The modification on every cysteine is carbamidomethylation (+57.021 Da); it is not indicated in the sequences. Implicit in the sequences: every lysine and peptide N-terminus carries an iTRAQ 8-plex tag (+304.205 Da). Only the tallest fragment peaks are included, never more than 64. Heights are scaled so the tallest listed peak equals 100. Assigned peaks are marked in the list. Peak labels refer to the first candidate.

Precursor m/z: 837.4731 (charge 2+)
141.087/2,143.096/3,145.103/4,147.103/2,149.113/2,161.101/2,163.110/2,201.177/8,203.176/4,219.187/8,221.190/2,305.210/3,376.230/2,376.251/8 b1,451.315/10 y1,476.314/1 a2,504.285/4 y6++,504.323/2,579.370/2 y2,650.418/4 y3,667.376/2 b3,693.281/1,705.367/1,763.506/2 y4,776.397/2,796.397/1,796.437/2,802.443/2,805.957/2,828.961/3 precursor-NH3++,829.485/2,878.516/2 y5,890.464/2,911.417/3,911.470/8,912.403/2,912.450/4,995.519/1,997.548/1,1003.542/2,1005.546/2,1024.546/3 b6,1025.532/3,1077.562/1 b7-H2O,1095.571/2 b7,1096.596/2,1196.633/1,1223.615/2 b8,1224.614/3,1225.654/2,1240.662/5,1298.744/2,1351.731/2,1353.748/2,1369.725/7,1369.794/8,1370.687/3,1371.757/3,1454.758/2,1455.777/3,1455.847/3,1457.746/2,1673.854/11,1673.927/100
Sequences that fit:
  AQYEDIAQK (almost certain, 99%)
Modified residues: only the fixed ones; Molecular formula: C60[13C]14H120N18[15N]2O23; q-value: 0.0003; Organism: Homo sapiens; Residues whose order the peaks leave open: Q2-Y3

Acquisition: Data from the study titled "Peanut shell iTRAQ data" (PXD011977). In terms of species, the sample is from Arachis hypogaea. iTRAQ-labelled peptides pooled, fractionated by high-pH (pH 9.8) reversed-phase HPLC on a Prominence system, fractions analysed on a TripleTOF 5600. Sample conditions: run type: fraction series; material: shell; extract: high-pH reversed-phase peptide fraction; itraq channels: mixed treatment conditions. Protein cleavage by trypsin. Mass spectrometer used: TripleTOF 5600.